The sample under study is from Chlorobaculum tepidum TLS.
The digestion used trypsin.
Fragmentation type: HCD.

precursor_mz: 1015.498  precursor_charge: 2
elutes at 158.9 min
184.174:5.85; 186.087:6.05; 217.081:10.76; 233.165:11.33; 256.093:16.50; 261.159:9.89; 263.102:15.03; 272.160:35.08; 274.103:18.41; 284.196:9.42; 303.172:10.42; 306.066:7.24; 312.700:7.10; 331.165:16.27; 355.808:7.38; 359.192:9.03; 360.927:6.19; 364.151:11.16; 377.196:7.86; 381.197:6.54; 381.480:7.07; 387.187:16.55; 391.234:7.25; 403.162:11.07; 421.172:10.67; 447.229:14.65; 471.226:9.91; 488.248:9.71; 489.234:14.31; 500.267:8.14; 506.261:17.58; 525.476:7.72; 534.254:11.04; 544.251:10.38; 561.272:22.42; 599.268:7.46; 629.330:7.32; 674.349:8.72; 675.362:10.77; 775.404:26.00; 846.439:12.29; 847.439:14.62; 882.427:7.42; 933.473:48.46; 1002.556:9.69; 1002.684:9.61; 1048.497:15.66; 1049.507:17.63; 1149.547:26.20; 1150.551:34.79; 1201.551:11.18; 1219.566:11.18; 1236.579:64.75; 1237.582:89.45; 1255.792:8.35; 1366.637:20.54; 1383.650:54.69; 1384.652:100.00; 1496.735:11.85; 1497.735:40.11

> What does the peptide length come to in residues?
Peptide length = 19 residues.

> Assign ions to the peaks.
1237.582 (b(12)-H2O), 1236.579 (y(12)), 1383.650 (y(13)), 933.473 (y(9)), 272.160 (int TGL), 1150.551 (y(11) M+1), 1149.547 (y(11)), 775.404 (y(7)), 561.272 (y(5)), 274.103 (int DTG), 1049.507 (y(10) M+1), 506.261 (a(5)), 387.187 (int DTGL), 256.093 (int DTG-H2O), 1048.497 (y(10)), 263.102 (b(2)), 447.229 (y(4)), 846.439 (y(8)), 1496.735 (y(14)), 233.165 (int LF-CO), 364.151 (b(3)), 403.162 (b(4)-H2O), 534.254 (b(5)), 217.081 (int DT), 421.172 (b(4)), 544.251 (y(5)-NH3), 261.159 (int LF), 284.196 (int GLL), 674.349 (y(6)), 629.330 (b(6)-H2O), 186.087 (int NA)

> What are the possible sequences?
FDTGLLFSTDSATLNANSR
Reliability: near certain, 99%

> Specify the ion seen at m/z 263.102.
The ion observed at m/z 263.102 is b(2). It represents the first 2 residues (FD), charge 1+.